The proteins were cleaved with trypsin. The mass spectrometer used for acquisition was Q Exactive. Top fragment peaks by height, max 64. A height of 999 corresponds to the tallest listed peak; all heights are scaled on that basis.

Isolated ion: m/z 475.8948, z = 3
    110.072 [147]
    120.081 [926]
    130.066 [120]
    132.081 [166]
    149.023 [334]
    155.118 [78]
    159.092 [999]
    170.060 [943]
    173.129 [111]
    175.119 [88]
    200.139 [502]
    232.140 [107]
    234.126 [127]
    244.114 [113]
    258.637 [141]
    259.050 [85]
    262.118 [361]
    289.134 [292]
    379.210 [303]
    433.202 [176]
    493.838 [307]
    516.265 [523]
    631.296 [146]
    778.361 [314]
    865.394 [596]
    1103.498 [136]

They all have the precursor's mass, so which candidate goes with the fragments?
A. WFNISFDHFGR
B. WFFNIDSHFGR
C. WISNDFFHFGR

(A)

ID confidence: very high, 99%
Interpreted peaks: 159.092 = imm. W; 120.081 = imm. F; 865.394 = y7; 516.265 = y4; 262.118 = internal-FN; 778.361 = y6; 379.210 = y3; 433.202 = y7++; 110.072 = imm. H; 631.296 = y5; 258.637 = y4++; 232.140 = y2; 175.119 = y1